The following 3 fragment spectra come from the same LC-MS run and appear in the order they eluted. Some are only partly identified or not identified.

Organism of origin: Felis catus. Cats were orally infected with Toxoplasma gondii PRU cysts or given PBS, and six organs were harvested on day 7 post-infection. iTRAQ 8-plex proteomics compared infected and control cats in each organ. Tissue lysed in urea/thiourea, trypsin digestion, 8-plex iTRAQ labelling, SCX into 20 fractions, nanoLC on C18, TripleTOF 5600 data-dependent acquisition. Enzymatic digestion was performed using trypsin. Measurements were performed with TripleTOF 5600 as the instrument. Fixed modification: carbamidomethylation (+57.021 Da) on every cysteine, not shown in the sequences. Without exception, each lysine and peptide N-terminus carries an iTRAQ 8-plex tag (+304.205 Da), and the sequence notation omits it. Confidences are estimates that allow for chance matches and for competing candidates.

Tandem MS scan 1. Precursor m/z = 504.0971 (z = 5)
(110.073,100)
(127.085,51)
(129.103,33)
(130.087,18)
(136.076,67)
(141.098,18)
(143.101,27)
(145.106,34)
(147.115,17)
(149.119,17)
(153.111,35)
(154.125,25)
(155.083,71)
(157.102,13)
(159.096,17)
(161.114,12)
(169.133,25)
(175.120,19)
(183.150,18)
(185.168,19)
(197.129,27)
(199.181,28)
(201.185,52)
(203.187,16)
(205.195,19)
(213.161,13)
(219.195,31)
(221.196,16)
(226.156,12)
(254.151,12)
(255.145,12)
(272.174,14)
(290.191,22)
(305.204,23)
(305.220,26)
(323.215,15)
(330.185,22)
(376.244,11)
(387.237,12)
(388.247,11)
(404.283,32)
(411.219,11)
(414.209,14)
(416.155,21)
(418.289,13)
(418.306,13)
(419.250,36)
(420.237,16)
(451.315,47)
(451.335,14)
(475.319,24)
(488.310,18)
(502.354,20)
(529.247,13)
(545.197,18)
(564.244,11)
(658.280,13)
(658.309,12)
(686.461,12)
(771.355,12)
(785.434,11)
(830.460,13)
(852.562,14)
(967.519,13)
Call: unidentified

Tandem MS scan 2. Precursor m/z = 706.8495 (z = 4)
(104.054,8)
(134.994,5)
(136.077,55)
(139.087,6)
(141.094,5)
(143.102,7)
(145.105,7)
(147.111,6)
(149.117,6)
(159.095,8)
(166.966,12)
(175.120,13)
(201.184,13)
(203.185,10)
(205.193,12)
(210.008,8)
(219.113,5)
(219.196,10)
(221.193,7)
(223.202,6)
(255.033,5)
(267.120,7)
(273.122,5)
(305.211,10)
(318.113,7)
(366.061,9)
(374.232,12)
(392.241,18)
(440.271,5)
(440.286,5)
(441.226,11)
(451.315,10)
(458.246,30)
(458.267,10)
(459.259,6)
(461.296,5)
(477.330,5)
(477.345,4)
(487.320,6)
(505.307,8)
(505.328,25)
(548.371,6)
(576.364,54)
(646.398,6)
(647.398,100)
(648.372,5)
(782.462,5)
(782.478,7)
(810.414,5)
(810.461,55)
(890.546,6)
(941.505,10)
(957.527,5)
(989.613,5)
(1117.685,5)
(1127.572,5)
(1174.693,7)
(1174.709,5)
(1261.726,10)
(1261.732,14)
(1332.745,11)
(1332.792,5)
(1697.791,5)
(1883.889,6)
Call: no peptide assigned

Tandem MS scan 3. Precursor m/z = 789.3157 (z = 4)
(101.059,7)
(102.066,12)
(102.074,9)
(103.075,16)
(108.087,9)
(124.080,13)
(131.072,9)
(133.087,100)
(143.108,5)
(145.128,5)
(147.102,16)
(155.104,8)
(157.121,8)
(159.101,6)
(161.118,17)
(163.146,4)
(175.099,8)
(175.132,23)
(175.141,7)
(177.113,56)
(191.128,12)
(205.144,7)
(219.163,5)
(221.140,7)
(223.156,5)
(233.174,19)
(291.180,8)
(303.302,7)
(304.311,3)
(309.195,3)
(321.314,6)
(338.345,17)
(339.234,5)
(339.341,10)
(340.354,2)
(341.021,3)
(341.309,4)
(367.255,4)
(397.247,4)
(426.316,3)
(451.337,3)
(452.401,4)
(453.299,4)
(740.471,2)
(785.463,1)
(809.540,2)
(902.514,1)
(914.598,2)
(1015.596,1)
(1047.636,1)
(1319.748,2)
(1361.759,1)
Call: no peptide assigned